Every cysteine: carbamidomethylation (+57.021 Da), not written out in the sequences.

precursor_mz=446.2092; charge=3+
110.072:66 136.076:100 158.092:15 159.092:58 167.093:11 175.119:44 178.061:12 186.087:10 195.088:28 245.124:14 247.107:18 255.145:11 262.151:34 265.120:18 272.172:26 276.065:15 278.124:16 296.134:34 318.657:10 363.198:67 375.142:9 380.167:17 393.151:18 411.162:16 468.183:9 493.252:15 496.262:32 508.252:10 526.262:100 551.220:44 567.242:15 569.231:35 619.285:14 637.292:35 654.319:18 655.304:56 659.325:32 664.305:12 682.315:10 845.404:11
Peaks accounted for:
mz,ion
110.07,imm H
136.08,imm Y
158.09,y1-NH3
175.12,y1
245.12,y2-NH3
247.11,int(YT-H2O)
262.15,y2
265.12,int(YT)
278.12,b3-H2O
296.13,b3
363.20,y3
393.15,b4-H2O
411.16,b4
468.18,b5
508.25,y4-H2O
526.26,y4
551.22,b6-H2O
569.23,b6
637.29,y5-H2O
654.32,a7
655.30,y5
664.31,b7-H2O
682.32,b7
Best candidate: SAHN(deam)GTIEYTSR [confident]
Modified residues: deamidation on N4; Formula: C55H85N17O22; Monoisotopic mass: 1335.6055 Da; Mass error: +0.2 ppm; Intensity explained: 71%; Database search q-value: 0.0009; Order not fixed by the main ion series: S1-H3

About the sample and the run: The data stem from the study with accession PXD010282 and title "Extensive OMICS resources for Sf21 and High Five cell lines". Species in the dataset: Spodoptera frugiperda and Trichoplusia ni. Experimental condition: strain: Sf21; material: cells; extract: tryptic peptides, high pH reversed-phase prefractionated; method: MaxQuant Andromeda peak list, HCD FTMS. Digestion enzyme: trypsin. These are deconvoluted peaks, so an ion of higher charge, the precursor included, can appear at its 1+ m/z.